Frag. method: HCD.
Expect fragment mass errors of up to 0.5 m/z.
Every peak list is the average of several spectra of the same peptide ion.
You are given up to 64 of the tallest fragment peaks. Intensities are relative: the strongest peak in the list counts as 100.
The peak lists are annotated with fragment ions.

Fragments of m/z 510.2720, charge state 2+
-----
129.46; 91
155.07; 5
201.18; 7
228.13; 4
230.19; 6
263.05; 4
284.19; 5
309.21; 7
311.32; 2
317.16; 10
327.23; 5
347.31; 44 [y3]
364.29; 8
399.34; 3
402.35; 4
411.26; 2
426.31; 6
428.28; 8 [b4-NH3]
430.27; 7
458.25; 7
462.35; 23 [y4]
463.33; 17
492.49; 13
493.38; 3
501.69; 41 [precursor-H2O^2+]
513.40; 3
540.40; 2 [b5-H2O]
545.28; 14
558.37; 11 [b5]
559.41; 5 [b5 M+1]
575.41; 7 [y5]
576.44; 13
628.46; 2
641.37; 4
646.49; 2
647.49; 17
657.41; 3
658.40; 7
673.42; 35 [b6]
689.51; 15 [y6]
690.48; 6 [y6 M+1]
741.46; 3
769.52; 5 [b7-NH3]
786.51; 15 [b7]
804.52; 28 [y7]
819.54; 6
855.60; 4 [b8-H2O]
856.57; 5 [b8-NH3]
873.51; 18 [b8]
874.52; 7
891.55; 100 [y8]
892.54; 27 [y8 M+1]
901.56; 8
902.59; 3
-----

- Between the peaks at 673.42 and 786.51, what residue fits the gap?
  The difference is 113.09, which corresponds to leucine or isoleucine (L/I), residue mass 113.08.

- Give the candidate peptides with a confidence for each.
  - KSDNIDLSK [almost certain]

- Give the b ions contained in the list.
  b5, b6, b7 and b8.

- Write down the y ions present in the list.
  y3, y4, y5, y6, y7 and y8.